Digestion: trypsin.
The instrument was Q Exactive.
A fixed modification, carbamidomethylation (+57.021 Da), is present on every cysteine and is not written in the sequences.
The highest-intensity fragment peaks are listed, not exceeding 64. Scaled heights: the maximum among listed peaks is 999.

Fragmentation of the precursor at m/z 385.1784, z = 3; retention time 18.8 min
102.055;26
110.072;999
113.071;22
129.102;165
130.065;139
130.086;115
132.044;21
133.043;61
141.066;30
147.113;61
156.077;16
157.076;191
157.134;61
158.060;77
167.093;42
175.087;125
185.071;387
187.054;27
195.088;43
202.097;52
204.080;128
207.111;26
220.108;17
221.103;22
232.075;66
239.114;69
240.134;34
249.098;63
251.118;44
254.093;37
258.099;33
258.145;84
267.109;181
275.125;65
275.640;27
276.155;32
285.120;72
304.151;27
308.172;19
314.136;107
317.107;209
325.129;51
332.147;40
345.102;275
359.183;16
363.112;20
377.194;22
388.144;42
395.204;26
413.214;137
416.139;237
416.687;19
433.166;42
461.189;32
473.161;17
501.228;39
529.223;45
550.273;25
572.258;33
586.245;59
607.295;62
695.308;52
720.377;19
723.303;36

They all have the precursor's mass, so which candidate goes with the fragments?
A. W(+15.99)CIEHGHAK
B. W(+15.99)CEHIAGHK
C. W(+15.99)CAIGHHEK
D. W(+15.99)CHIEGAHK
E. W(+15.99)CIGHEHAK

Option C, W(+15.99)CAIGHHEK. The counts of b and y ions that match are 2 for A, 2 for B, 10 for C, 2 for D and 2 for E.

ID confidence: 0.90
Peak annotations:
110.072 immonium H
345.102 b2-H2O
416.139 b3-H2O
267.109 internal-HE
129.102 y1-H2O
413.214 y3
204.080 internal-CA-CO
175.087 a1
130.086 y1-NH3
258.145 y2-H2O
239.114 internal-HE-CO
232.075 internal-CA
275.125 internal-HH
249.098 internal-HE-H2O
607.295 y5
147.113 y1
133.043 immonium C(cam)
586.245 b5-H2O
529.223 b4-H2O
195.088 internal-GH
167.093 internal-GH-CO
332.147 internal-GHH
723.303 b6-H2O
461.189 internal-GHHE
276.155 y2
275.640 y4 2+
304.151 y5 2+
207.111 y3 2+
395.204 y3-H2O
102.055 immonium E
550.273 y4
363.112 b2
308.172 internal-IGH
720.377 y6